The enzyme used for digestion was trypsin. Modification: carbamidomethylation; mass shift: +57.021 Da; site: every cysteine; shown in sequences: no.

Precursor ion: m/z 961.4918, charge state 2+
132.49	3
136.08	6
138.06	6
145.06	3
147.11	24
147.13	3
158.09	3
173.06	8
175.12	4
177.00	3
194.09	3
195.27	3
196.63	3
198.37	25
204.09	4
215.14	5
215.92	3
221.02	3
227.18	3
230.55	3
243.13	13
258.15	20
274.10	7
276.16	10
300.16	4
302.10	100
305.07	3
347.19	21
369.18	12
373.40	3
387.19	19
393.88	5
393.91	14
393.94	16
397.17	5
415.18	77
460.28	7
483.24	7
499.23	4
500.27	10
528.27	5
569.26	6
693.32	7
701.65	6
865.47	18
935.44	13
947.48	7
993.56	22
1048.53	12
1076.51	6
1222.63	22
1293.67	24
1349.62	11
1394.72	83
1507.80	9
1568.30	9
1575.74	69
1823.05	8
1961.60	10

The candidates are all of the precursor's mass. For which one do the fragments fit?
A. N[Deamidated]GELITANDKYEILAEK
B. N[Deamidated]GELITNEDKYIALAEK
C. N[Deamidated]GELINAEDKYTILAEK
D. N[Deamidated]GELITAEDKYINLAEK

It's A: N[Deamidated]GELITANDKYEILAEK.

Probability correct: 98%
Explained peaks: imm(Y) (136.08), a2 (145.06), y1 (147.11), b2 (173.06), int IT (215.14), int LI (227.18), int EL (243.13), y2-18 (258.15), a3 (274.10), y2 (276.16), int GEL (300.16), b3 (302.10), y3 (347.19), a4 (387.19), b4-18 (397.17), b4 (415.18), y4 (460.28), a5 (500.27), b5 (528.27), y7 (865.47), y8 (993.56), y10 (1222.63), y11 (1293.67), b12 (1349.62), y12 (1394.72), y13 (1507.80)